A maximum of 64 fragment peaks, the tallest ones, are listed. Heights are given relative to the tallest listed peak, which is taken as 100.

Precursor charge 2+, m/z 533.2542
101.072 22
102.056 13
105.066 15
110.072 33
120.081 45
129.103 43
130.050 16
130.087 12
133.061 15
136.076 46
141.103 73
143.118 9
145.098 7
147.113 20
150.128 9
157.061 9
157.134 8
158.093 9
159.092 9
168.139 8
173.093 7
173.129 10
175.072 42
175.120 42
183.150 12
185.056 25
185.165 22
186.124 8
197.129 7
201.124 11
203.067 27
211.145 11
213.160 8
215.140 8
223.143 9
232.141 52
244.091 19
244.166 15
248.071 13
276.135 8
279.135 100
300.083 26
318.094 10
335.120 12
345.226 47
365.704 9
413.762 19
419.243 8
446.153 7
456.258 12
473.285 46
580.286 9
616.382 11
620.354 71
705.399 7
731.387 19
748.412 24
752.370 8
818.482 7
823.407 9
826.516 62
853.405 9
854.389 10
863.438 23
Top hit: DSDQFQLGR (confidence 99%)
Elemental formula: C44H68N14O17
Monoisotopic mass: 1064.4887 Da
Matched intensity: 41%
Cleavages seen: 7 of 8
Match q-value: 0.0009
Source protein: Unconventional myosin-Ie (MYO1E, Q12965)
Location: 665-673
Cleavage: one end was not made by the enzyme
Order not fixed by the main ion series: D1-S2
Annotated peaks:
m/z 101.072: imm. Q
m/z 120.081: imm. F
m/z 158.093: y1-17
m/z 175.072: a2
m/z 175.120: y1
m/z 185.056: b2-18
m/z 203.067: b2
m/z 232.141: y2
m/z 300.083: b3-18
m/z 318.094: b3
m/z 345.226: y3
m/z 446.153: b4
m/z 456.258: y4-17
m/z 473.285: y4
m/z 620.354: y5
m/z 731.387: y6-17
m/z 748.412: y6
m/z 863.438: y7

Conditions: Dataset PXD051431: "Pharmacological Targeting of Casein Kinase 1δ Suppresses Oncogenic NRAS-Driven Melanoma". Material from Homo sapiens was analysed. Conditions of this sample: strain: SK-MEL-103; material: cells; treatment: bait: FLAG-S-NRAS Q61R; extract: tandem affinity purification (anti-FLAG then S-protein). Proteolytic enzyme: trypsin. Peptides were fragmented with HCD and the spectra were recorded on Q Exactive.